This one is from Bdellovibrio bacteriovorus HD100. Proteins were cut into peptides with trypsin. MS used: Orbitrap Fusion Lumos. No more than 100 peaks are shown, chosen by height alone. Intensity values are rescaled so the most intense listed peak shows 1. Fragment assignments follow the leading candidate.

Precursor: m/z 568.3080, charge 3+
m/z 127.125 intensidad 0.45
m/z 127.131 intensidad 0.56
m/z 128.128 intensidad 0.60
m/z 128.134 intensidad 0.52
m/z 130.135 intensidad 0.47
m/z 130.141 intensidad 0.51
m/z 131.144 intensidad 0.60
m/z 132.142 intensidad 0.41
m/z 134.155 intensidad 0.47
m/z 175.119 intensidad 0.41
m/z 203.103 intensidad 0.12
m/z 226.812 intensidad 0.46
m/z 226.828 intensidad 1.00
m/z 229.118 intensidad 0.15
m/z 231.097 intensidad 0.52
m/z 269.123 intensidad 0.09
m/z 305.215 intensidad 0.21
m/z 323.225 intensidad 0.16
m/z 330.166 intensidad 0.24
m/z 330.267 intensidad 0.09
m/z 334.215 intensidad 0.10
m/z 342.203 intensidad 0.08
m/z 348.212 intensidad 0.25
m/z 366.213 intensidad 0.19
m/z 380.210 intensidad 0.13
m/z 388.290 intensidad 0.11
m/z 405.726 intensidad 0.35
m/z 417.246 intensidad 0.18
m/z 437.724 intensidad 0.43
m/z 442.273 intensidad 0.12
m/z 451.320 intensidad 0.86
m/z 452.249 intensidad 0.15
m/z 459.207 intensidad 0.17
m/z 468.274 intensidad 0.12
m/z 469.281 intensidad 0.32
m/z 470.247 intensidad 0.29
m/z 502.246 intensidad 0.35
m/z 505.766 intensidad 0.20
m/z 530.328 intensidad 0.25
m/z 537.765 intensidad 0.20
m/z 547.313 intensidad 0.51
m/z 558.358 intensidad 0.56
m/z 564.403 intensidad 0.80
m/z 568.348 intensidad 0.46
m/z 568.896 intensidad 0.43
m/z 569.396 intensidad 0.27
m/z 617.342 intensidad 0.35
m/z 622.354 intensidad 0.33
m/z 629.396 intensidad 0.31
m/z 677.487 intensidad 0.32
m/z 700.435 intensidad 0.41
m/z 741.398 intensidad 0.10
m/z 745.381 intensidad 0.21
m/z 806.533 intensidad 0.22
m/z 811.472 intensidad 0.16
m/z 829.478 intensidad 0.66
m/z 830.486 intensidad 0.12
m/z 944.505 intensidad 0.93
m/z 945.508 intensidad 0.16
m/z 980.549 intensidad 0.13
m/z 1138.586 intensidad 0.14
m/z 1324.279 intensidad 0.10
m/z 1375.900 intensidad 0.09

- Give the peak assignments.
  127.13  reporter ion
127.13  reporter ion
128.13  reporter ion
128.13  reporter ion
130.14  reporter ion
130.14  reporter ion
131.14  reporter ion
132.14  reporter ion
134.16  reporter ion
175.12  y1+
305.22  whole tag
380.21  b4++
417.25  y3+
437.72  b5++
452.25  b1+
502.25  b6++
530.33  y4+
537.77  b7++
558.36  b3-CH4SO+
622.35  b3+
629.40  y5+
700.44  y6+
741.40  b4-H2O+
811.47  y7-H2O+
829.48  y7+
830.49  y7+ iso1
944.51  y8+
945.51  y8+ iso1
1138.59  y10+

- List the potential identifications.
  {"(+304.21)-M(+15.99)LGHDEAVLLER": 0.99}

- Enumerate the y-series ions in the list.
  y1, y3, y4, y5, y6, y7, y8 and y10.

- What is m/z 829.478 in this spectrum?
  m/z 829.478: y7+, the last 7 residues (EAVLLER), charge 1+.

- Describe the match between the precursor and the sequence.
  m/z calculated: 568.3088. Resulting error: -1.3 ppm.

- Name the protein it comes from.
  Protein containing CheY-like receiver (Bd2469, Q6MKD1), residues 117 to 128.